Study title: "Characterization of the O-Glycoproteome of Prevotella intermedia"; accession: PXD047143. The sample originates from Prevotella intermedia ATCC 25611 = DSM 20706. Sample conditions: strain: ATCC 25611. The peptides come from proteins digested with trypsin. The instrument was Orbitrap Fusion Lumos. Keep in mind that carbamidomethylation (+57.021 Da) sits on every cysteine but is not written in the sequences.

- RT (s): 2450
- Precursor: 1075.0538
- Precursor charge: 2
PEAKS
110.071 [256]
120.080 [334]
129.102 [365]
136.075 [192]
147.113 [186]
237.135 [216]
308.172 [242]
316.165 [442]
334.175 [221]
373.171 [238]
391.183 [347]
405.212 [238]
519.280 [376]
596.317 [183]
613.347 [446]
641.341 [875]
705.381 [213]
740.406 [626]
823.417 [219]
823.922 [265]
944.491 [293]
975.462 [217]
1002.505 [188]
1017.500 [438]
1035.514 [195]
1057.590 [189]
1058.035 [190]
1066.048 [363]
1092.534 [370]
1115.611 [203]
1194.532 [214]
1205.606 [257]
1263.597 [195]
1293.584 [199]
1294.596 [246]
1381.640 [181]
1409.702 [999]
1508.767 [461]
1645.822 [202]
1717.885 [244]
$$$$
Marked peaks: y1 +K 147.113; y3 +ED 391.183; y4 +K 519.280; y6 +SV 705.381; y8 +W(ox)Q 1035.514; y9 +G 1092.534; y10 +L 1205.606; y12 +GF 1409.702; y13 +V 1508.767; y14 +H 1645.822; y14^2 823.417; b3 +VSF 334.175; b6 +VAH 641.341; b7 +V 740.406; b9 +GF 944.491; b10 +L 1057.590; y1-18 129.102; y3-18 373.171; y8-18 1017.500; b3-18 316.165; a6 613.347; precursor-18^2 1066.048; int(HV) 237.135; int(VAH) 308.172; int(SFVA) 405.212; Imm-H 110.071; Imm-F 120.080; y14^2 13C 823.922
Top hit: VSFVAHVGFLGW(ox)QSVKEDK 0.70
Precursor neutral mass: 2148.093 Da